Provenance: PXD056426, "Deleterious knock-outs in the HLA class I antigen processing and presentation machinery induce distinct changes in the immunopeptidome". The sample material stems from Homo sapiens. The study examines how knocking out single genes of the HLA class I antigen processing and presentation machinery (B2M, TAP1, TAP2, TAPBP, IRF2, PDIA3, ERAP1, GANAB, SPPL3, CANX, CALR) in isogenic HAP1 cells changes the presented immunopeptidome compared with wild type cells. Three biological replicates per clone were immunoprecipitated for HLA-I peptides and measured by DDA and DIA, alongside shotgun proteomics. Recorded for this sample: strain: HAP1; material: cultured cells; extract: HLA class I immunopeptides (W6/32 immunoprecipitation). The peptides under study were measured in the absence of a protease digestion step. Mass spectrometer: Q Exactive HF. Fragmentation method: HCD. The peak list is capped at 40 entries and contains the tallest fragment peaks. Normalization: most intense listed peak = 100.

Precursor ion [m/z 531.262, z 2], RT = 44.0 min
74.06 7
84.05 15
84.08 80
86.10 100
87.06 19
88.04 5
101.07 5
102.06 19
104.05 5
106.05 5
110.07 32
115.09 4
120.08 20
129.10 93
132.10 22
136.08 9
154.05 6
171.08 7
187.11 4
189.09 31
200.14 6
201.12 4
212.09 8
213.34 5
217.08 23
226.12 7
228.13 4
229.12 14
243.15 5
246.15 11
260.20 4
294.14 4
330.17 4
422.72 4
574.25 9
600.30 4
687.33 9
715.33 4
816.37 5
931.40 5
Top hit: SENKDIENL
Posterior probability: 0.99
Elemental formula: C43H72N12O19
Monoisotopic mass: 1060.5037 Da
Intensity explained: 58%
Bond coverage: 5 of 8
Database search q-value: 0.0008
Source protein: Kinectin (KTN1, Q86UP2)
Organism: Homo sapiens
Order not shown by the fragments: S1-E2, N3-D5
Peak assignments:
132.10  y1 +L
246.15  y2 +N
217.08  b2 +SE
574.25  b5 +NKD
687.33  b6 +I
816.37  b7 +E
228.13  y2-H2O
229.12  y2-NH3
189.09  a2
84.05  imm(E-H2O)
84.08  imm(K-NH3)
86.10  imm(L/I)
87.06  imm(N)
88.04  imm(D)
102.06  imm(E)